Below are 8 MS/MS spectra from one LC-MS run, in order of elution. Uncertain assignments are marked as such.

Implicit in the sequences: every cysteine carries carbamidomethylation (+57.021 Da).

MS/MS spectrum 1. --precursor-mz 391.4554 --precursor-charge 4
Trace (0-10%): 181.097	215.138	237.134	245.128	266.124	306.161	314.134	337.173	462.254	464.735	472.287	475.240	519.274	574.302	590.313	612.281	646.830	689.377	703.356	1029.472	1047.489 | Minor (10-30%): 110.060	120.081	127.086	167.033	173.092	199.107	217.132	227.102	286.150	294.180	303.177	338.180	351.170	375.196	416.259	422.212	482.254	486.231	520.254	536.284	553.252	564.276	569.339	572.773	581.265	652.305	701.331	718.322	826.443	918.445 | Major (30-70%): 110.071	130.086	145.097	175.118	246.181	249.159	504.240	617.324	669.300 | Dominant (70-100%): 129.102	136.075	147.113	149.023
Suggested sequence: ATPESLHHVQTDVK selected as M+1
Confidence in the match: very high
Other possibilities: nothing close
Modified residues: none | Chemical formula: C67H108N20O23 | Cleavages seen: 9 of 13
Peak annotations:
- 129.102: y_1-H2O
- 147.113: y_1
- 246.181: y_2
- 110.071: immonium H
- 130.086: y_1-NH3
- 145.097: a_2
- 564.276: int. PESLH
- 173.092: b_2
- 826.443: y_7
- 338.180: int. SLH
- 701.331: int. PESLHH
- 482.254: y_8++
- 590.313: y_5
- 689.377: y_6
- 314.134: int. PES
- 646.830: y_11++
- 462.254: y_4
- 475.240: int. SLHH

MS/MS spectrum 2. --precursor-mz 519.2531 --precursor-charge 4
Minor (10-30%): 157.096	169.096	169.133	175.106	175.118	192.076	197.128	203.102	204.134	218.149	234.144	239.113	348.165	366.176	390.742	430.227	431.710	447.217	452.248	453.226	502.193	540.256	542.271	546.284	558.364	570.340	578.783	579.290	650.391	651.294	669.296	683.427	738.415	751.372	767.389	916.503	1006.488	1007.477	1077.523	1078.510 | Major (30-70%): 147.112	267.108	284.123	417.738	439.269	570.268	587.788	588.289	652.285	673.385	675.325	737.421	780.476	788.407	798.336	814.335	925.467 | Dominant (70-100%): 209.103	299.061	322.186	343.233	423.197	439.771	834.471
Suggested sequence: HEVGFQDDTQKIEVNEGK selected as M+1
Confidence in the match: high
Other possibilities: nothing close
Modified residues: none | Chemical formula: C88H137N25O33 | Cleavages seen: 11 of 17
Peak annotations:
- 423.197: b_4
- 267.108: b_2
- 788.407: y_7
- 147.112: y_1
- 675.325: y_6
- 570.268: b_5
- 204.134: y_2
- 447.217: y_4
- 546.284: y_5
- 239.113: a_2
- 348.165: b_3-H2O
- 916.503: y_8
- 542.271: a_5
- 366.176: b_3

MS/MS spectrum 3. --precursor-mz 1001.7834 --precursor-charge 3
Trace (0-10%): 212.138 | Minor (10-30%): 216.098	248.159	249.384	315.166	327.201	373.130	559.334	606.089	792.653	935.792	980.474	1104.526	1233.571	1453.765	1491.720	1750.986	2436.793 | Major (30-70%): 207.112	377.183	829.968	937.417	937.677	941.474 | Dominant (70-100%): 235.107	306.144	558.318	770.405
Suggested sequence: AYAALTDEETM[Oxidation]KNWEEYGNPDGPGVTK selected as M+1
Confidence in the match: moderate
Other possibilities: AYAALTDEETMKNW[Oxidation]EEYGNPDGPGVTK selected as M+1, very low; AYAALTDEETM[Oxidation]KN[Deamidated]WEEYGNPDGPGVTK, very low
Peak annotations (best match):
- 770.405: y_8
- 306.144: b_3
- 558.318: y_6
- 235.107: b_2
- 207.112: a_2
- 941.474: y_10
- 377.183: b_4
- 1233.571: y_12
- 1104.526: y_11
- 248.159: y_2

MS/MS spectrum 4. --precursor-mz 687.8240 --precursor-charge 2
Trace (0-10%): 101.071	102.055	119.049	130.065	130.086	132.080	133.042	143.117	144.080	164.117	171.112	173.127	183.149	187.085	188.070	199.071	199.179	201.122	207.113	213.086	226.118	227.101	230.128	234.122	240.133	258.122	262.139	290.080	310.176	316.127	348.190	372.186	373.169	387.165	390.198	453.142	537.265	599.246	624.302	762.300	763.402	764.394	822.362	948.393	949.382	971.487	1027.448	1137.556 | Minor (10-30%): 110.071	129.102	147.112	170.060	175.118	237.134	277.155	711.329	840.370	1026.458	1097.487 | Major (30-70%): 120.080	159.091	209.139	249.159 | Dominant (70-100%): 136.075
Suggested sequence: LYAWESSFQDK selected as M+1
Confidence in the match: very high
Other possibilities: nothing close
Modified residues: none | Chemical formula: C64H88N14O20 | Cleavages seen: 9 of 10
Peak annotations:
- 136.075: immonium Y
- 249.159: a_2
- 120.080: immonium F
- 159.091: immonium W
- 129.102: y_1-H2O
- 277.155: b_2
- 711.329: y_6
- 1097.487: y_9
- 840.370: y_7
- 147.112: y_1
- 1026.458: y_8
- 624.302: y_5
- 130.086: y_1-NH3
- 537.265: y_4
- 258.122: int. AW
- 348.190: b_3
- 101.071: immonium Q
- 102.055: immonium E
- 372.186: y_3-H2O
- 373.169: y_3-NH3
- 316.127: int. WE
- 822.362: y_7-H2O
- 387.165: int. AWE
- 390.198: y_3
- 262.139: y_2
- 230.128: int. AW-CO

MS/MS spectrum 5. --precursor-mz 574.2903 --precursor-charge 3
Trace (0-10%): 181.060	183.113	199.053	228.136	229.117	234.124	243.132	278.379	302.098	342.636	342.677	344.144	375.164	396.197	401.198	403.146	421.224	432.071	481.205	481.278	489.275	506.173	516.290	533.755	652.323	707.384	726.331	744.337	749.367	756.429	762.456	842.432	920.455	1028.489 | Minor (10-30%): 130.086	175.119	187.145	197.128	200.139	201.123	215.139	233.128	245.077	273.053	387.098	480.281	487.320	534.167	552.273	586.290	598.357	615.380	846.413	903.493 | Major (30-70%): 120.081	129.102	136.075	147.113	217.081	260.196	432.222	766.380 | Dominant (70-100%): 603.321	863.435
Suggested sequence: LTADDLDLPYNSLNR selected as M+1
Confidence in the match: very high
Other possibilities: nothing close
Modified residues: none | Chemical formula: C74H118N20O27 | Cleavages seen: 8 of 14
Peak annotations:
- 863.435: y_7
- 603.321: y_5
- 766.380: y_6
- 136.075: immonium Y
- 432.222: y_7++
- 175.119: y_1
- 215.139: b_2
- 201.123: int. SL
- 586.290: y_5-NH3
- 846.413: y_7-NH3
- 197.128: b_2-H2O
- 187.145: a_2
- 302.098: int. ADD
- 744.337: b_7
- 489.275: y_4
- 749.367: y_6-NH3
- 726.331: b_7-H2O
- 403.146: int. TADD
- 375.164: int. PYN
- 183.113: int. SL-H2O
- 229.117: int. DL
- 344.144: int. DDL
- 401.198: b_4

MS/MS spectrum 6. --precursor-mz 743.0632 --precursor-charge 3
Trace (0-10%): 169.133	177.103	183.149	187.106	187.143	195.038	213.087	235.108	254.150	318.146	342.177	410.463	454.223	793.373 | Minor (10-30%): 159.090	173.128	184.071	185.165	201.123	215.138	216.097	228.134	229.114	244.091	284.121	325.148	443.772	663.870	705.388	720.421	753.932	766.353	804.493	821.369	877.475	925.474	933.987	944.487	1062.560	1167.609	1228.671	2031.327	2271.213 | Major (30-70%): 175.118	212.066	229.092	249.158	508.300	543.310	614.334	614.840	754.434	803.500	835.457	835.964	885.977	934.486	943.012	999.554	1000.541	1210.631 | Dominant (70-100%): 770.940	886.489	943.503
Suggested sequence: NNLNTETLVPDELRSELIR selected as M+1
Confidence in the match: very high
Other possibilities: nothing close
Modified residues: none | Chemical formula: C94H160N28O34 | Cleavages seen: 11 of 18
Peak annotations:
- 770.940: y_13++
- 508.300: y_8++
- 614.840: y_10++ iso1
- 229.092: b_2
- 943.012: y_16++
- 835.964: y_14++ iso1
- 614.334: y_10++
- 835.457: y_14++
- 934.486: y_16-NH3++
- 175.118: y_1
- 885.977: y_15++
- 212.066: b_2-NH3
- 1210.631: y_10-NH3
- 999.554: y_17++
- 720.421: y_12++
- 215.138: int. TL
- 663.870: y_11++
- 443.772: y_7++
- 933.987: y_16-H2O++
- 216.097: int. NT
- 325.148: b_3-NH3
- 228.134: int. NL
- 877.475: y_15-NH3++
- 342.177: b_3
- 187.143: int. TL-CO
- 213.087: int. PD

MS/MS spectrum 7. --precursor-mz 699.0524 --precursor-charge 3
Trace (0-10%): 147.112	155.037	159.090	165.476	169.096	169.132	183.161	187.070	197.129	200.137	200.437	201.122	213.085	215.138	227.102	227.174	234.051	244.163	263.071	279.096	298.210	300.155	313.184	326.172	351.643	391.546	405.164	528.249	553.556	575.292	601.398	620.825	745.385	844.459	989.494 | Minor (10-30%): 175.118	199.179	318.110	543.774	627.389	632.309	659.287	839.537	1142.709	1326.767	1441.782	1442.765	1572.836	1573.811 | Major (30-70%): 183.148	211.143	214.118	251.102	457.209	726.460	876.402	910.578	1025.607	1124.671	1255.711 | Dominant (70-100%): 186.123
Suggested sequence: NVVPIMDAMVDALVNIRPK
Confidence in the match: very high
Other possibilities: nothing close
Modified residues: none | Chemical formula: C92H159N25O26S2 | Cleavages seen: 14 of 18
Peak annotations:
- 186.123: a_2
- 214.118: b_2
- 183.148: int. PI-CO
- 1025.607: y_9
- 1124.671: y_10
- 910.578: y_8
- 211.143: int. PI
- 1255.711: y_11
- 457.209: int. PIMD
- 726.460: y_6
- 1441.782: y_13
- 1572.836: y_14
- 627.389: y_5
- 1326.767: y_12
- 839.537: y_7
- 659.287: int. PIMDAM
- 318.110: int. MDA
- 528.249: int. PIMDA
- 300.155: int. DAL
- 169.132: int. VP-CO
- 244.163: y_2
- 313.184: b_3
- 197.129: int. VP
- 187.070: int. DA
- 147.112: y_1

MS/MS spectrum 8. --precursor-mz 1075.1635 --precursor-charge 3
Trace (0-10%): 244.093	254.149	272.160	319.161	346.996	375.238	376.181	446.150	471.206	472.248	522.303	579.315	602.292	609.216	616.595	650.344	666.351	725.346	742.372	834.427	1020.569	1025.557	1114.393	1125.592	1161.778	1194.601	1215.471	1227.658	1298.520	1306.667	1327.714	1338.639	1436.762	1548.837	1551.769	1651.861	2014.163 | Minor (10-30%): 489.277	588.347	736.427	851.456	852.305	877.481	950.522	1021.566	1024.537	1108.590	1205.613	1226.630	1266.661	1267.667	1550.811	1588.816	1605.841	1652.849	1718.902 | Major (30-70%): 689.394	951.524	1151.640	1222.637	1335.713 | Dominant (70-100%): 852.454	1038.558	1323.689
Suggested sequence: SDENYNEFDIACLTNLGDLSVYTVNSLR selected as M+1
Confidence in the match: moderate
Other possibilities: SDENYNEFDIACLTN[Deamidated]LGDLSVYTVNSLR, very low
Peak annotations (best match):
- 1323.689: y_12
- 1038.558: y_9
- 852.454: y_7
- 951.524: y_8
- 1151.640: y_10
- 689.394: y_6
- 489.277: y_4
- 1267.667: y_11 iso1
- 588.347: y_5
- 1550.811: y_14
- 1266.661: y_11
- 852.305: b_7
- 1436.762: y_13
- 1306.667: y_12-NH3
- 609.216: b_5
- 446.150: b_4
- 1651.861: y_15
- 244.093: int. EN
- 1114.393: b_9
- 472.248: y_4-NH3
- 1298.520: b_11
- 375.238: y_3

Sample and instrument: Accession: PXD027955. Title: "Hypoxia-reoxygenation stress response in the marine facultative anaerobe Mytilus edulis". Sampled organism(s): Mytilus edulis. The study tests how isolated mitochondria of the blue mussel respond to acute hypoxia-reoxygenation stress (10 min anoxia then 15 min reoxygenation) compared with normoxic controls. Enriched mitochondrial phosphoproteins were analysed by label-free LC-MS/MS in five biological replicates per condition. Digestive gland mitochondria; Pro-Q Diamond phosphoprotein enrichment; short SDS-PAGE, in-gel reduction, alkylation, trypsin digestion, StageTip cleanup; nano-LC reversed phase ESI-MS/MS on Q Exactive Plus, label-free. Sample details: material: digestive gland mitochondria; extract: phosphoprotein enrichment; treatment: normoxic control. Proteins were proteolysed with trypsin.